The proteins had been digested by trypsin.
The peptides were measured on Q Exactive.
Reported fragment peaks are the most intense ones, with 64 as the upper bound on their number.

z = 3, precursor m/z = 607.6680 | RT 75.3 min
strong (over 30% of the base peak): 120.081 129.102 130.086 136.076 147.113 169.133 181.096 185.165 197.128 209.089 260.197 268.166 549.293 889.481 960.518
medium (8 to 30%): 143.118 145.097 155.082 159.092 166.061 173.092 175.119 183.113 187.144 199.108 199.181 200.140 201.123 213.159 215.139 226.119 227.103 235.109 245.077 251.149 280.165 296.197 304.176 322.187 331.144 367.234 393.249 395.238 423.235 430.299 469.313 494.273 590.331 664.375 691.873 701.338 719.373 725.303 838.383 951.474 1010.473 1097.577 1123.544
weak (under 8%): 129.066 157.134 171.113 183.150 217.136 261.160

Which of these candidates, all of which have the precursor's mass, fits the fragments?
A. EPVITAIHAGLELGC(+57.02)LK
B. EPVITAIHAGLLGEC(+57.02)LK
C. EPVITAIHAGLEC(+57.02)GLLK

Option C. Per candidate, the matched b and y ions number 10 for A, 9 for B and 12 for C.

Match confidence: 0.99
Interpreted peaks: y1 +K at 147.113, y2 +L at 260.197, y3^2 +L at 187.144, y4 +G at 430.299, y5 +C(+57.02) at 590.331, y6 +E at 719.373, y8 +GL at 889.481, y9 +A at 960.518, y10 +H at 1097.577, y10^2 at 549.293, y13^2 +TAI at 691.873, b2 +EP at 227.103, y1-18 at 129.102, y1-17 at 130.086, b2-18 at 209.089, a2 at 199.108, internal-AIH at 322.187, internal-C(+57.02)GL at 331.144, internal-TAIH at 423.235